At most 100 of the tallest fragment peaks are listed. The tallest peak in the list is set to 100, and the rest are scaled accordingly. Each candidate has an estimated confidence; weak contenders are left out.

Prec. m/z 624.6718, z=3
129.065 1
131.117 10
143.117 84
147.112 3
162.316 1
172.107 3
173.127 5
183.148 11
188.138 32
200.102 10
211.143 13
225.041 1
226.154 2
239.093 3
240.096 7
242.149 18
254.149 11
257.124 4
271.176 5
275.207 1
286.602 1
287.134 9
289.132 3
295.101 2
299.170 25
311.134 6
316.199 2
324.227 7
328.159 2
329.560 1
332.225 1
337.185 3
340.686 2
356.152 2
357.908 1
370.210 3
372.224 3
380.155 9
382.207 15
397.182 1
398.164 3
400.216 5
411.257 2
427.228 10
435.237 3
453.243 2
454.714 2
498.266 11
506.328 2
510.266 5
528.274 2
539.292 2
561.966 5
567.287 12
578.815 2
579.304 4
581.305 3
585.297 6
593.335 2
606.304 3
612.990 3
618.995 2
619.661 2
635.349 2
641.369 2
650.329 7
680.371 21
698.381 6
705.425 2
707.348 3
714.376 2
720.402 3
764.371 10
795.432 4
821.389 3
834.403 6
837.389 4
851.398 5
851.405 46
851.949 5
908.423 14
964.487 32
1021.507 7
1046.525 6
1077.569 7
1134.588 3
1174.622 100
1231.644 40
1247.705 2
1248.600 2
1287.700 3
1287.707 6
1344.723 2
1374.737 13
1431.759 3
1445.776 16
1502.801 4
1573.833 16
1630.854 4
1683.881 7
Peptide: [+57.0215]-LQQASLPLLSNTNC[+57.0215]KK, moderate, 70% or something unlisted, very weak, 30%
Neutral mass: 1870.994 Da
Explained peaks:
1174.622,y(10)+
143.117,a(1)+
851.405,y(7)+
964.487,y(8)+
299.170,b(2)+
680.371,b(6)-H2O+
1445.776,y(13)+
1573.833,y(14)+
211.143,int(LP)
1374.737,y(12)+
567.287,b(5)-H2O+
183.148,int(LP-CO)
498.266,b(4)+
764.371,y(6)+
200.102,int(QA)
427.228,b(3)+
287.134,int(QAS)
1683.881,y(15)-H2O+
1077.569,y(9)+
650.329,y(5)+
324.227,int(LPL)
698.381,b(6)+
1287.707,y(11)+
585.297,b(5)+
400.216,int(QASL)
271.176,a(2)+
257.124,int(QQ)
795.432,b(7)+
579.304,y(10)-NH3++
289.132,int(C[+57.0215]K)
435.237,y(3)+
147.112,y(1)+
172.107,int(QA-CO)
328.159,int(QQA)
411.257,int(SLPL)
618.995,precursor-NH3+++
635.349,y(11)-H2O++
539.292,y(9)++
275.207,y(2)+

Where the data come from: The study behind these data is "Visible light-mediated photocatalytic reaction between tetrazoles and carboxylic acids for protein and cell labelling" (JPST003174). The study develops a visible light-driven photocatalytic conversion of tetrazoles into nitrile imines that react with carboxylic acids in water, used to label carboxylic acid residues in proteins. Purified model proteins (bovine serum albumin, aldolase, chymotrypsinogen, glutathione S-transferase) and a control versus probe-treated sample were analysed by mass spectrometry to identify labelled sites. Digestion: trypsin. Dissociation method: HCD.